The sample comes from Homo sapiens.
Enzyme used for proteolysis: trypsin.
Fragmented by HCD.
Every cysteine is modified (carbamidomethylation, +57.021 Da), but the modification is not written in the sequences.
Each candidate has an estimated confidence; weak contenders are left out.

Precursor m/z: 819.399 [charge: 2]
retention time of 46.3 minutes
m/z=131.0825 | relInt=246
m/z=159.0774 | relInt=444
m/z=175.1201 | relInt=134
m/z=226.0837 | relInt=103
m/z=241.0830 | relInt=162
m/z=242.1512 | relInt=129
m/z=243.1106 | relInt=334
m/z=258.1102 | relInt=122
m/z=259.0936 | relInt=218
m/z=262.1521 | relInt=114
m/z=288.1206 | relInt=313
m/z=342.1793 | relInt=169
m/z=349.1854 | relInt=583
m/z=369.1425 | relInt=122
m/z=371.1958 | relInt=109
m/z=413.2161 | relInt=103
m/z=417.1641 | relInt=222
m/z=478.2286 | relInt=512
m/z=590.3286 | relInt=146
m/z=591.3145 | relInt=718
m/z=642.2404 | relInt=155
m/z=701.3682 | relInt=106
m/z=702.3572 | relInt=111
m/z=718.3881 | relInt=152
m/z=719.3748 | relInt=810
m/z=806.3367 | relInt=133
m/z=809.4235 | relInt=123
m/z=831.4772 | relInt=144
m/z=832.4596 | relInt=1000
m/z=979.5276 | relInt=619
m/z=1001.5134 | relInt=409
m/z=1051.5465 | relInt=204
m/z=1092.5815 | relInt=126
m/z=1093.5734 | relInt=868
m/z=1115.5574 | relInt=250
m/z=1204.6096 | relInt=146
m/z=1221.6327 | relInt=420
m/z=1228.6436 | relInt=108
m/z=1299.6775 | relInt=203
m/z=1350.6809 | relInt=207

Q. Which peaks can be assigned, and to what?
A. 175.1201 is y1, 262.1521 is y2, 349.1854 is y3, 478.2286 is y4, 591.3145 is y5, 719.3748 is y6, 832.4596 is y7, 979.5276 is y8, 1093.5734 is y9, 1221.6327 is y10, 1350.6809 is y11, 159.0774 is b2, 288.1206 is b3, 417.1641 is b4, 806.3367 is b7, 701.3682 is y6-H2O, 1204.6096 is y10-NH3, 642.2404 is b6-NH3, 131.0825 is a2, 241.0830 is int(EE-H2O), 242.1512 is int(LQ), 243.1106 is int(QN), 258.1102 is int(EQ), 259.0936 is int(EE), 371.1958 is int(QLQ(deam))

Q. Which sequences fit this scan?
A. SAEEQNFLQLQ(deam)SSR
Estimated confidence: 98%

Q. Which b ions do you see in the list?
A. b2, b3, b4 and b7.

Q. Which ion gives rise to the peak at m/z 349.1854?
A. m/z 349.1854, ion y3, the last 3 residues (SSR), charge 1+.

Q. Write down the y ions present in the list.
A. y1, y2, y3, y4, y5, y6, y7, y8, y9, y10 and y11.

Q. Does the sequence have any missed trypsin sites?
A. No.